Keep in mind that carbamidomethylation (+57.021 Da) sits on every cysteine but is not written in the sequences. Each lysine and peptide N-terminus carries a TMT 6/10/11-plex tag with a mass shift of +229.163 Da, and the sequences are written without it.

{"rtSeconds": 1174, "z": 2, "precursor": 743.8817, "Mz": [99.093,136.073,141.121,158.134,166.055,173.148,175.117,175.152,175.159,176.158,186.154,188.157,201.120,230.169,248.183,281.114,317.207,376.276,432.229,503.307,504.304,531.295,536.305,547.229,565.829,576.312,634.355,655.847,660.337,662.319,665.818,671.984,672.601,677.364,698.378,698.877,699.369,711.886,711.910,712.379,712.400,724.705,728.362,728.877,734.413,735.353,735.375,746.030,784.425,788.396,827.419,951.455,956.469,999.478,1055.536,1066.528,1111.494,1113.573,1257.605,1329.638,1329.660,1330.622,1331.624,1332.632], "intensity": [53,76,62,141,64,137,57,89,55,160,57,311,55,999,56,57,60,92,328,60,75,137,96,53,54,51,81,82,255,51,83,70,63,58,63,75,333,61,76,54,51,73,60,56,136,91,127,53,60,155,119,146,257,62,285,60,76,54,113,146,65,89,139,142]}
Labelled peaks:
230.169 → tag ion
699.369 → y3
432.229 → b2
1055.536 → y6
956.469 → y5
660.337 → b4
788.396 → b5
951.455 → b6
531.295 → b3
735.375 → prec-NH3^2+
827.419 → y4
536.305 → y2
376.276 → y1
136.073 → Y immonium
1111.494 → b7
503.307 → a3
317.207 → b1
Shortlist:
1. SDVEQYCK (near certain)
Modified residues: only the fixed ones | Molecular formula: C58[13C]8H105N13[15N]2O21S | Monoisotopic mass: 1485.7539 Da | Intensity explained: 48% | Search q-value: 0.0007 | Order not fixed by the main ion series: none

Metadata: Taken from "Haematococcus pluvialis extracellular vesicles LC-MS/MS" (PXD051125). Conditions of this sample: organism: Haematococcus pluvialis; material: extracellular vesicles from culture medium; treatment: high light (350 µmol/m2/s) and sodium acetate (45 mM) stress; extract: exosome protein extraction kit, tryptic peptides; method: TMT labelling, HPLC fractionation, LC-MS/MS. Proteins were proteolysed with trypsin.